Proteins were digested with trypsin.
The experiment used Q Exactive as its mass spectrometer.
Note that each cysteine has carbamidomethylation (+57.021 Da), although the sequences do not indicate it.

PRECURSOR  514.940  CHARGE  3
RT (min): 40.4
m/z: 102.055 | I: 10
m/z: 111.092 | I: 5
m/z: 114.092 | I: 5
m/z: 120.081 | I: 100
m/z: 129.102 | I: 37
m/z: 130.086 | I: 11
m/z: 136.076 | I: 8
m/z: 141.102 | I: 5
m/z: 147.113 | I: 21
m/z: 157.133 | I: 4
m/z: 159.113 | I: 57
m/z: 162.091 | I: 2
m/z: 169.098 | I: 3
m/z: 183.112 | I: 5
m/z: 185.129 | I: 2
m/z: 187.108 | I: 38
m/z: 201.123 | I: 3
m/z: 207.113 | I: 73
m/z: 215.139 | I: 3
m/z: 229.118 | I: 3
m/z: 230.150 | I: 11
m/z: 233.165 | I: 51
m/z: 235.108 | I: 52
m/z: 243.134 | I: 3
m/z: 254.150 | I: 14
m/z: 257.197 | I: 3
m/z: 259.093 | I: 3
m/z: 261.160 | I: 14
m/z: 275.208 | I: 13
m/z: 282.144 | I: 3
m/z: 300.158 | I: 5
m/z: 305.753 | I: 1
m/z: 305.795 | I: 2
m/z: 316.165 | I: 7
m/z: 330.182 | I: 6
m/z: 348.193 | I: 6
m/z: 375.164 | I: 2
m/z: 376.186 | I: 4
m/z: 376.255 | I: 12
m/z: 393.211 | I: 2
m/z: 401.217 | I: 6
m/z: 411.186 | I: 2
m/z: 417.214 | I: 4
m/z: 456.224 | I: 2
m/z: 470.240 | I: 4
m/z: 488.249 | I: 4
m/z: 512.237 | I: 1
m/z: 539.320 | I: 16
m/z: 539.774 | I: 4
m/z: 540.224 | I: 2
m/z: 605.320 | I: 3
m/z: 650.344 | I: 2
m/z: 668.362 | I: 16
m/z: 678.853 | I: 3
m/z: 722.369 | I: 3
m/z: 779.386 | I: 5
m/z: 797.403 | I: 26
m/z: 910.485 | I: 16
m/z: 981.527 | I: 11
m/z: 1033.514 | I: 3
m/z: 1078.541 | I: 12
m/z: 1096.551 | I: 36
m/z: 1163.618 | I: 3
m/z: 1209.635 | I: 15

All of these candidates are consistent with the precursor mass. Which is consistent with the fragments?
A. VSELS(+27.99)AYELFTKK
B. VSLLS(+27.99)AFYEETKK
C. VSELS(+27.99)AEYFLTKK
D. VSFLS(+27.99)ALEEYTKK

The answer is VSFLS(+27.99)ALEEYTKK, option D. Looking at matched b and y ions, we get 6 for A, 7 for B, 6 for C and 14 for D.

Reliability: fairly high
Peak assignments: 120.081: imm(F); 207.113: int SF-28; 159.113: a(2); 235.108: int SF; 187.108: b(2); 129.102: y(1)-18; 1096.551: y(9); 797.403: y(6); 147.113: y(1); 668.362: y(5); 539.320: y(4); 910.485: y(7); 1209.635: y(10); 261.160: y(4)-18^2; 275.208: y(2); 1078.541: y(9)-18; 376.255: y(3); 130.086: y(1)-17; 230.150: int TK; 981.527: y(8); 102.055: imm(E); 136.076: imm(Y); 316.165: b(3)-18; 348.193: int SFL; 330.182: int SFL-18; 779.386: y(6)-18; 300.158: int LS(+27.99)A; 376.186: int FLS(+27.99); 157.133: int AL-28; 539.774: y(9)-18^2; 282.144: int LS(+27.99)A-18; 229.118: int LS(+27.99); 257.197: y(2)-18; 259.093: int EE; 605.320: y(10)^2; 722.369: y(12)^2; 243.134: int LE; 678.853: y(11)^2; 201.123: int LS(+27.99)-28; 215.139: int LE-28; 169.098: b(2)-18; 185.129: int AL; 650.344: y(5)-18; 393.211: int YTK